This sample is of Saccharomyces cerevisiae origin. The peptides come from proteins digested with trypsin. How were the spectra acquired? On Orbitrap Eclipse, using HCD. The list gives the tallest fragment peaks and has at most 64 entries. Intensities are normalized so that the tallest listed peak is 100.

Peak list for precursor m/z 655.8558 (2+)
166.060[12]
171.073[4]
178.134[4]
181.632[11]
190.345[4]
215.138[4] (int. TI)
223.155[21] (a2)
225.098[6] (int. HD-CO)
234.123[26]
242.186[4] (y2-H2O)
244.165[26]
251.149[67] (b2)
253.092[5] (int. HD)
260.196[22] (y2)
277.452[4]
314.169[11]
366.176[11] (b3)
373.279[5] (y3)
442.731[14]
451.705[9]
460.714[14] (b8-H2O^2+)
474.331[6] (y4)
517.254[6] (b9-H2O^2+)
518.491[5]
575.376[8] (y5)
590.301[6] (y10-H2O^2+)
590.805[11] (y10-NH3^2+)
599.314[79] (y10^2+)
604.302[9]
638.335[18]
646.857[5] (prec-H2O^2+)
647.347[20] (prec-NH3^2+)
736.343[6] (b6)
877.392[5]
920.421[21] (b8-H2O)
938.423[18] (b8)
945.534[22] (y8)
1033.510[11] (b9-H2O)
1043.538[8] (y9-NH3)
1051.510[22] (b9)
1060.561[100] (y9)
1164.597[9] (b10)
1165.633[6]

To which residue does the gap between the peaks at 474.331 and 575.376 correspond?
The difference is 101.045, which corresponds to threonine (T), residue mass 101.048.

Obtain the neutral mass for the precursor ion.
Applying (m/z − 1.00728) × 2 yields 1309.697 Da.

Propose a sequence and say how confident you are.
LHDNQQTTILK, probability 0.99